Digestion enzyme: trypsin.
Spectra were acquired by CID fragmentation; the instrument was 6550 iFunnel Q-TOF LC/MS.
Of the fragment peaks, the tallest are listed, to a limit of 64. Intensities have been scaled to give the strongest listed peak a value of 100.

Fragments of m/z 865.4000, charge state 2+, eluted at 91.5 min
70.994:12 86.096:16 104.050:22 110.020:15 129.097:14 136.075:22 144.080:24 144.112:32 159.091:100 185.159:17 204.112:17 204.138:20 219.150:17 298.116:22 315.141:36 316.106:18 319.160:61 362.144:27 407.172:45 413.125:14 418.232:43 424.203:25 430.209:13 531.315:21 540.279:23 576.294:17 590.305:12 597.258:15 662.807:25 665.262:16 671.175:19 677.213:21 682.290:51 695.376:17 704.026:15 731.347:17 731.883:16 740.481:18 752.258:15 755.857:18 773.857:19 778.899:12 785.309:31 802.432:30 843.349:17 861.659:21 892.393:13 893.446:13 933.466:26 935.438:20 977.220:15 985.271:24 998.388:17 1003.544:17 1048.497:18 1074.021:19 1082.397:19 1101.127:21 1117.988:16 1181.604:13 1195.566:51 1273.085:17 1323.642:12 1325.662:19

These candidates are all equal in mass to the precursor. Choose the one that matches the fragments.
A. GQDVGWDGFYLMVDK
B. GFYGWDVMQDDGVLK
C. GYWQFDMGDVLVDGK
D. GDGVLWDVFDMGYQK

(C)
Count the b and y ions that match: 0 for A, 1 for B, 11 for C and 0 for D.

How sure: almost certain
Labelled peaks: immonium L/I (86.096) | immonium Y (136.075) | immonium W (159.091) | y2 (204.138) | y3 (319.160) | b3 (407.172) | y4 (418.232) | y5 (531.315) | b5-NH3 (665.262) | b5 (682.290) | y8 (802.432) | y9 (933.466) | y10 (1048.497) | b9-H2O (1082.397) | y11 (1195.566) | y12 (1323.642)